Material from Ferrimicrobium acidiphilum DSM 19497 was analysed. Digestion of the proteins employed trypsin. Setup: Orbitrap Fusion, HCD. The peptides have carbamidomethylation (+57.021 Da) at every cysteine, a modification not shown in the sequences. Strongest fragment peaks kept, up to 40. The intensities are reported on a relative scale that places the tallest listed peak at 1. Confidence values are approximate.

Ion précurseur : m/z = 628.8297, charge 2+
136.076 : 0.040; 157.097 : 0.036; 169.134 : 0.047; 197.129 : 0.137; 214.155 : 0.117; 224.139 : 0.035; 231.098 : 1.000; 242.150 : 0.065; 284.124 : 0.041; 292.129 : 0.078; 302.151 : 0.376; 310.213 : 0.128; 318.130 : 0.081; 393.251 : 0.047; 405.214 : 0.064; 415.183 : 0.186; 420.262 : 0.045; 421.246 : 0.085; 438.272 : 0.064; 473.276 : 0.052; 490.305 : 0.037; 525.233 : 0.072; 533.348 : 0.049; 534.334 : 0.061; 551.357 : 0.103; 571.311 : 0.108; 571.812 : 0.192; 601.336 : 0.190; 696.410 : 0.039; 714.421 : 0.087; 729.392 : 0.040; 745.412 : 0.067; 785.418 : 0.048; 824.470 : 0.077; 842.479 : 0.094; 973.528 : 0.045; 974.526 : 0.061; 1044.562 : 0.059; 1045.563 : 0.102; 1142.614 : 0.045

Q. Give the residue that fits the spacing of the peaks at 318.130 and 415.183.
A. The gap equals 97.053 and corresponds to proline (P), which has a residue mass of 97.053.

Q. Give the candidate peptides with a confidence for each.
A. {"QLPVIYQPSPD": "99%"}

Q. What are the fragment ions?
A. y2 at 231.098, int. PVIYQ at 601.336, y4 at 415.183, int. PV at 197.129, int. LPV at 310.213, a2 at 214.155, b5 at 551.357, b7 at 842.479, b6 at 714.421, b4-17 at 421.246, y3 at 318.130, int. YQ at 292.129, b7-18 at 824.470, y5-18 at 525.233, b2 at 242.150, int. IYQ at 405.214, b4 at 438.272, b5-17 at 534.334, int. PVIY at 473.276, b5-18 at 533.348, int. PV-28 at 169.134, b4-18 at 420.262, Y immonium at 136.076, b6-18 at 696.410, b2-18 at 224.139